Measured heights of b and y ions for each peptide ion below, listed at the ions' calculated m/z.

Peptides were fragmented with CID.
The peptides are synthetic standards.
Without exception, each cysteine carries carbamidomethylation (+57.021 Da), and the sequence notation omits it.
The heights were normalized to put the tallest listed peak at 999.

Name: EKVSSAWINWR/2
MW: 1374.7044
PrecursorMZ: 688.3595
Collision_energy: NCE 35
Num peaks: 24
258.145 129 b2
266.142 4 b5(2+)
357.213 296 b3
361.198 83 y2
423.224 5 y6(2+)
444.245 85 b4
451.243 10 b8(2+)
466.741 22 y7(2+)
475.241 416 y3
510.257 25 y8(2+)
531.277 72 b5
588.325 388 y4
602.314 156 b6
623.838 236 y10(2+)
774.405 660 y5
788.394 103 b7
845.442 391 y6
901.478 96 b8
932.474 350 y7
1015.521 65 b9
1019.506 999 y8
1118.574 763 y9
1201.600 63 b10
1246.669 34 y10

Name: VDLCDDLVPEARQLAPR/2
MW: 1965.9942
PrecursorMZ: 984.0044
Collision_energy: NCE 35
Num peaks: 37
328.187 3 b3
343.209 4 y3
456.293 8 y4
488.217 3 b4
519.296 40 y9(2+)
568.830 16 y10(2+)
584.352 20 y5
603.244 12 b5
625.372 358 y11(2+)
682.886 343 y12(2+)
692.332 1 b12(2+)
718.271 11 b6
740.399 15 y13(2+)
740.453 15 y6
756.362 1 b13(2+)
811.490 99 y7
812.904 7 b14(2+)
820.415 12 y14(2+)
831.355 39 b7
848.422 2 b15(2+)
876.957 999 y15(2+)
930.424 28 b8
934.470 7 y16(2+)
940.532 14 y8
1027.476 1 b9
1037.585 51 y9
1136.653 7 y10
1156.519 4 b10
1227.556 1 b11
1249.738 8 y11
1364.765 2 y12
1383.657 11 b12
1479.791 1 y13
1511.716 4 b13
1624.800 11 b14
1695.837 33 b15
1792.890 5 b16

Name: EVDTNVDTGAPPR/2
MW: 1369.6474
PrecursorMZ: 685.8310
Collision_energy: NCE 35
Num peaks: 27
229.118 8 b2
272.172 19 y2
344.145 3 b3
369.224 999 y3
406.717 1 y8(2+)
440.262 49 y4
445.193 15 b4
463.738 1 y9(2+)
497.283 95 y5
514.262 13 y10(2+)
559.236 31 b5
571.775 28 y11(2+)
598.331 72 y6
621.310 3 y12(2+)
658.304 103 b6
713.358 309 y7
773.331 30 b7
812.426 101 y8
874.379 29 b8
926.469 78 y9
931.400 24 b9
1002.437 551 b10
1027.517 38 y10
1099.490 7 b11
1142.544 83 y11
1196.543 3 b12
1241.612 1 y12

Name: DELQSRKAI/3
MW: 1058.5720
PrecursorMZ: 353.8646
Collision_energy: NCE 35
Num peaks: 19
132.102 34 y1
166.121 4 y3(2+)
203.139 9 y2
244.171 28 y4(2+)
245.077 172 b2
287.687 124 y5(2+)
331.234 65 y3
358.161 9 b3
365.180 2 b6(2+)
408.259 999 y7(2+)
429.227 12 b7(2+)
464.746 97 b8(2+)
472.780 330 y8(2+)
486.219 9 b4
487.335 10 y4
573.251 3 b5
574.367 13 y5
702.426 3 y6
729.353 1 b6

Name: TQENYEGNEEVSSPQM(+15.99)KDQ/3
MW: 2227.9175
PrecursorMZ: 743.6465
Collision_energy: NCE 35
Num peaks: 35
230.114 24 b2
262.103 29 y2
333.150 15 y5(2+)
359.156 49 b3
381.676 122 y6(2+)
390.198 104 y3
425.192 156 y7(2+)
468.708 154 y8(2+)
473.199 44 b4
518.242 82 y9(2+)
537.234 97 y4
582.764 46 y10(2+)
636.262 177 b5
647.285 405 y11(2+)
665.292 76 y5
762.345 299 y6
765.305 76 b6
797.339 27 y14(2+)
822.326 20 b7
849.377 214 y7
878.870 52 y15(2+)
936.369 241 b8
936.409 241 y8
984.418 40 b17(2+)
1000.413 58 y17(2+)
1035.478 37 y9
1041.932 999 b18(2+)
1064.442 35 y18(2+)
1065.412 65 b9
1164.520 3 y10
1194.455 156 b10
1293.523 98 b11
1293.563 98 y11
1380.555 73 b12
1467.587 87 b13